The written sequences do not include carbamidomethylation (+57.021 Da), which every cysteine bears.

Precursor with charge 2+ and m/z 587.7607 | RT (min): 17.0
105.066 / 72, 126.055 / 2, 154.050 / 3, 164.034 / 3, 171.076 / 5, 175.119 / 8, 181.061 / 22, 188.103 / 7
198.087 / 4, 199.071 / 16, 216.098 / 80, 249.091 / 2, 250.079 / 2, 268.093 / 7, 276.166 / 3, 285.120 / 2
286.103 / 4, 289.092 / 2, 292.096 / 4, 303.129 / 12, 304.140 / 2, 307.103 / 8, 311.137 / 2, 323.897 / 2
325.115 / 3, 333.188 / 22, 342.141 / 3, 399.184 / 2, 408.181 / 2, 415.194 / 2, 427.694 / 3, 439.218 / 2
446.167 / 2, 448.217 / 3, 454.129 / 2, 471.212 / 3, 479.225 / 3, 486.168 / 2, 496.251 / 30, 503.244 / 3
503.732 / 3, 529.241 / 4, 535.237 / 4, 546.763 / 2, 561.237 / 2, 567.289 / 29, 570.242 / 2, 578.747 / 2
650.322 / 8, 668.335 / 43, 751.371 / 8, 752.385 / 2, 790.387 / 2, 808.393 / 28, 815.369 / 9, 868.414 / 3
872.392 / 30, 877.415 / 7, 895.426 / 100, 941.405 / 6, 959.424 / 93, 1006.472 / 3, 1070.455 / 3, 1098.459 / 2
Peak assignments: 175.119: y1, 276.166: y2, 333.188: y3, 496.251: y4, 567.289: y5, 668.335: y6, 815.369: y7, 872.392: y8, 959.424: y9, 216.098: b2, 303.129: b3, 479.225: y4-NH3, 650.322: y6-H2O, 751.371: y7-CH4SO, 399.184: y7-H2O++, 808.393: y8-CH4SO, 427.694: y8-H2O++, 895.426: y9-CH4SO, 941.405: y9-H2O, 471.212: y9-H2O++, 1070.455: y10-NH3, 535.237: y10-H2O++, 198.087: b2-H2O, 199.071: b2-NH3, 285.120: b3-H2O, 286.103: b3-NH3, 342.141: b4-H2O, 188.103: a2, 249.091: internal M(ox)T, 292.096: internal SGM(ox)
First choice: SQSGM(ox)TAYGTR, secure, 99%
PTMs: oxidation on M5 | Molecular formula: C46H75N15O19S | Calculated mass: 1173.5084 Da | Precursor error: -1.4 ppm | From protein: Calponin-2 (CNN2, Q99439) | Residues whose order the peaks leave open: S1-Q2

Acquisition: In terms of species, the sample is from Homo sapiens. Fragmentation technique: HCD.